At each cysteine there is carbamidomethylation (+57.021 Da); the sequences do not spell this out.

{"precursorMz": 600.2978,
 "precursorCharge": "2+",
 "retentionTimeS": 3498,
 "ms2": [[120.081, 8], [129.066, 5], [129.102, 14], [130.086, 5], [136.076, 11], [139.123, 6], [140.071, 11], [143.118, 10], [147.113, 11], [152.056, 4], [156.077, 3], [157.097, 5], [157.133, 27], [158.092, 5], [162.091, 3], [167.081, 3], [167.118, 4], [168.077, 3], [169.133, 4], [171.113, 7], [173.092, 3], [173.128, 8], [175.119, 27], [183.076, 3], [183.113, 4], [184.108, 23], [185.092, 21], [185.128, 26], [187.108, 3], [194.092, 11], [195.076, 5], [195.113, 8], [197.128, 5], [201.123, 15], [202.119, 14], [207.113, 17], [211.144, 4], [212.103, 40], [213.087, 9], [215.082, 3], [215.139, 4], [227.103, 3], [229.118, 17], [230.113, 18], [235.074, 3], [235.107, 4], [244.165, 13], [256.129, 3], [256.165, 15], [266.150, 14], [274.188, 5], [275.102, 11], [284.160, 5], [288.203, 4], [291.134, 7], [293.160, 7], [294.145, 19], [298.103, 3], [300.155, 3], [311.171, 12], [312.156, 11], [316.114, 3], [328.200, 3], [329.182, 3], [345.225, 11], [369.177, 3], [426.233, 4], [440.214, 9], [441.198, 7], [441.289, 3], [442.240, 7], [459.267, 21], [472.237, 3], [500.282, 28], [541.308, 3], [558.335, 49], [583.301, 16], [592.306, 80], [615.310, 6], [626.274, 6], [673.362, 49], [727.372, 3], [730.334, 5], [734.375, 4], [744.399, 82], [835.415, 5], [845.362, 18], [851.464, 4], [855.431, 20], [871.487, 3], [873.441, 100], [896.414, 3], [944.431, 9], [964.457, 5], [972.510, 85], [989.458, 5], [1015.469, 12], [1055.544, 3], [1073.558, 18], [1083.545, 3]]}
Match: ALAVDDDPEVR
Confidence: very likely, 90%
Also possible: none
Modified residues: none
Elemental formula: C50H82N14O20
Theoretical neutral mass: 1198.5830 Da
Precursor mass error: -1.6 ppm
Organism: Homo sapiens
Order not fixed by the main ion series: A1-L2, P8-E9
Assignments: y4 500.282, y1 175.119, a2 157.133, b2 185.128, y7 845.362, b3 256.165, y9 1015.469, y8 944.431, y5 615.310, y6 730.334, y1-NH3 158.092, y2 274.188, b2-H2O 167.118

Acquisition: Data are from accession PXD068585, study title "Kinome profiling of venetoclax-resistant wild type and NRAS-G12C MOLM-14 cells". Source species: Homo sapiens. Recorded for this sample: strain: MOLM-14; material: cells; genotype: NRAS G12C; extract: multiplexed kinase inhibitor bead enrichment. The protease here was trypsin. Fragmentation by HCD; spectra measured on Q Exactive HF.